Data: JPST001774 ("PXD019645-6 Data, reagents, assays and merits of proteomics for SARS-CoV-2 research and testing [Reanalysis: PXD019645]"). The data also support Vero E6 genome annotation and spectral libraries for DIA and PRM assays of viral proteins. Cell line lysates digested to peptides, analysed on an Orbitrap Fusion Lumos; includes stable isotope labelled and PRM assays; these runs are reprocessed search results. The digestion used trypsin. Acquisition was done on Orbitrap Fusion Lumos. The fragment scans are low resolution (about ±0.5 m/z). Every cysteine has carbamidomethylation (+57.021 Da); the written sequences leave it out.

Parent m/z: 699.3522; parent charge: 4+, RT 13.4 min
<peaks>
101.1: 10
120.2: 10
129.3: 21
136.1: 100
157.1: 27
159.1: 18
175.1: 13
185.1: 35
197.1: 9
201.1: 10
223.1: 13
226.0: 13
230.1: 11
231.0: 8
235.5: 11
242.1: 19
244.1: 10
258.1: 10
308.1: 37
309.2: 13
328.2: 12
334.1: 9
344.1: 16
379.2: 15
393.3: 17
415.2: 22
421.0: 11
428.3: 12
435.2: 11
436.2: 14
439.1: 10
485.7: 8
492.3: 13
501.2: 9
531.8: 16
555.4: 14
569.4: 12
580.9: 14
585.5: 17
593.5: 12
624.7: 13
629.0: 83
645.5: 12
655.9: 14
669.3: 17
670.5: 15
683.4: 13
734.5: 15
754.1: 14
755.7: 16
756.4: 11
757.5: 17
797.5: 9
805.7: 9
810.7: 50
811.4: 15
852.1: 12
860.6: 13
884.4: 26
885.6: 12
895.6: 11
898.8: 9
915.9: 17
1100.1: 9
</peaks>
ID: SGYIAIDDIQVLSYPCDKSPHFLR, almost certain, 99%
Formula: C126H192N32O38S | Monoisotopic mass: 2793.3796 Da | Intensity explained: 38%
What each peak is: {"136.1": "imm(Y)", "629.0": "y10++", "810.7": "y13++", "308.1": "b3", "157.1": "y1-H2O", "884.4": "y7", "669.3": "y5", "754.1": "y12++", "175.1": "y1", "492.3": "b5", "421.0": "b4", "435.2": "y3", "756.4": "y6"}